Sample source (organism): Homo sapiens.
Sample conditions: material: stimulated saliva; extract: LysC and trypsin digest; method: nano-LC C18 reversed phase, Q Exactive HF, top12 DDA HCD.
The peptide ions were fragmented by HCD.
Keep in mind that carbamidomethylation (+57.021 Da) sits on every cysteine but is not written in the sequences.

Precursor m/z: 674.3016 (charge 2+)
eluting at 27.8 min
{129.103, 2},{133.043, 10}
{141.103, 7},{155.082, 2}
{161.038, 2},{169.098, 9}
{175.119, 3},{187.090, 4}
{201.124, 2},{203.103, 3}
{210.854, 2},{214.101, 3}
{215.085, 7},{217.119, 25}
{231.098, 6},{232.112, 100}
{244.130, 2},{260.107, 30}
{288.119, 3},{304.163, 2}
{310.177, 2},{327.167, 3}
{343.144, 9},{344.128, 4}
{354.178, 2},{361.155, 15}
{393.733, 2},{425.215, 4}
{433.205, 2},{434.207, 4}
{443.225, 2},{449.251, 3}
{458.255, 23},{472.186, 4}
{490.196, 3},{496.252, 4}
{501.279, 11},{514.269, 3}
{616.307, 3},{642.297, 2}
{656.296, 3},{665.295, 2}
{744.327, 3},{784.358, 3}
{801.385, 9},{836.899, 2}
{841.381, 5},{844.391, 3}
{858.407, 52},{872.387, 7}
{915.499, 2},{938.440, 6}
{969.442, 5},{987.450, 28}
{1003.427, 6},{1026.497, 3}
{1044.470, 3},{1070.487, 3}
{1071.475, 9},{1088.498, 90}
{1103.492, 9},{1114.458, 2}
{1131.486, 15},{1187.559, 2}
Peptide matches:
  CVTEGQGDRQPT (prob. 99%)
Mods: only the fixed ones
Precursor error: +0.1 ppm
Bond coverage: 9 of 11
Protein match: Cornulin (CRNN, Q9UBG3)
Residues: 425-436
Precursor neutral mass: 1346.589 Da
Order not shown by the fragments: Q6-G7, P11-T12
Explained peaks:
ion	m/z
a1	133.04
int(VT)	201.12
int(TE-CO)	203.10
y2	217.12
int(TE)	231.10
a2	232.11
b2	260.11
int(TEG)	288.12
y3-H2O	327.17
b3-H2O	343.14
b3	361.16
b4-H2O	472.19
b4	490.20
y4	501.28
y5	616.31
y6-NH3	656.30
p-H2O 2+	665.30
y7-NH3	784.36
y7	801.39
y8-NH3	841.38
y8	858.41
y9-H2O	969.44
y9	987.45
b9	1003.43
y10-H2O	1070.49
y10-NH3	1071.48
y10	1088.50
a10	1103.49
b10-NH3	1114.46
b10	1131.49
y11	1187.56